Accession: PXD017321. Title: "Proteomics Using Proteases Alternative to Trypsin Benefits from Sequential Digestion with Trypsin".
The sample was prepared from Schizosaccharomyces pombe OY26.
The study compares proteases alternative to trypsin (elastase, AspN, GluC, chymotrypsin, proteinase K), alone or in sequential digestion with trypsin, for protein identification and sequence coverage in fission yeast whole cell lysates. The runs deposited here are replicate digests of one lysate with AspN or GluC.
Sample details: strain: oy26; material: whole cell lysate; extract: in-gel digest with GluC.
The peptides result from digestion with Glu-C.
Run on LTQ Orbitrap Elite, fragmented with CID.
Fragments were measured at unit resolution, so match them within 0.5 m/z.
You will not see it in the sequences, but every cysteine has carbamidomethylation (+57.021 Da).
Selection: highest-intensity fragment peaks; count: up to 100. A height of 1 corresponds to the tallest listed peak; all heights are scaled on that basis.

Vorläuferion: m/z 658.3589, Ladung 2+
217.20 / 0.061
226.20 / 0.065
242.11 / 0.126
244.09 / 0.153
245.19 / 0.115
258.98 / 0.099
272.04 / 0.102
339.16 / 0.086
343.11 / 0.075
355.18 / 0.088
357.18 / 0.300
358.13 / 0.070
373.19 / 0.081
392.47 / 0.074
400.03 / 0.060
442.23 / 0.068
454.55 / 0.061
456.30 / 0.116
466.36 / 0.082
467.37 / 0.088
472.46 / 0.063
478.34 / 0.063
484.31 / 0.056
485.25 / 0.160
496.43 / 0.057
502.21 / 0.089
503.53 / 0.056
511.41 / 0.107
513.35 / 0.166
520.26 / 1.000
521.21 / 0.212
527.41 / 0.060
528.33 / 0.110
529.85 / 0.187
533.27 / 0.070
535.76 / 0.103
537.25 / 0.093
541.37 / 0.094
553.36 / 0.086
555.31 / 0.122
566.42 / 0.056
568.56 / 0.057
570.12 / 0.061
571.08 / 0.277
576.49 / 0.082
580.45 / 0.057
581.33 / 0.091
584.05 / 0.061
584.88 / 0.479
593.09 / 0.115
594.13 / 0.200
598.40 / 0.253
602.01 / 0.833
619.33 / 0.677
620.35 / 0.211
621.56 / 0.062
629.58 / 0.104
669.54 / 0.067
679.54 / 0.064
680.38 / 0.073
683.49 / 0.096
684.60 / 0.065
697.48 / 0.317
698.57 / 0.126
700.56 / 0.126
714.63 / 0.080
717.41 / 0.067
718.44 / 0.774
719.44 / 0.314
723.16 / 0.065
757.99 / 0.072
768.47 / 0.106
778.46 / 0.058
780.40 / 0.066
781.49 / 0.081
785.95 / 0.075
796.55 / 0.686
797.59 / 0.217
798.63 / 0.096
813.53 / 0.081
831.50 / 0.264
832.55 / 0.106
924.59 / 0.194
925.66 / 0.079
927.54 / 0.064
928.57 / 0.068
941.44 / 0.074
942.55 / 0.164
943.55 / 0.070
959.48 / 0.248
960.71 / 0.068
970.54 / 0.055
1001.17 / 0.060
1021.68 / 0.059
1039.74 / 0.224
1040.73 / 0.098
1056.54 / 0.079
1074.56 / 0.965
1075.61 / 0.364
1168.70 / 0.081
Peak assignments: 520.26: y4, 1074.56: y9, 602.01: y10++, 718.44: y6, 796.55: b7, 619.33: y5, 584.88: b10++, 1075.61: y9 isotope, 697.48: b6, 719.44: y6 isotope, 357.18: b3, 831.50: y7, 598.40: b5, 959.48: y8, 1039.74: b9, 797.59: b7 isotope, 521.21: y4 isotope, 620.35: y5 isotope, 924.59: b8, 942.55: y8-NH3, 485.25: b4, 242.11: b2, 698.57: b6 isotope, 832.55: y7 isotope, 1040.73: b9 isotope, 581.33: b5-NH3, 502.21: y4-H2O, 467.37: b4-H2O, 339.16: b3-H2O, 1168.70: b10, 925.66: b8 isotope, 1056.54: y9-H2O, 941.44: y8-H2O, 680.38: b6-NH3, 943.55: y8-NH3 isotope, 358.13: b3 isotope, 679.54: b6-H2O, 1021.68: b9-H2O, 778.46: b7-H2O, 580.45: b5-H2O
Proposed sequence: IKDQIVVKDEE
P(correct): 0.99
Other possibilities: -
Bonds covered: 10 of 10
From protein: Eukaryotic translation initiation factor 3 subunit B (SPAC25G10.08, Q10425)
Protein's organism: Schizosaccharomyces pombe
Residues the ladder does not order: none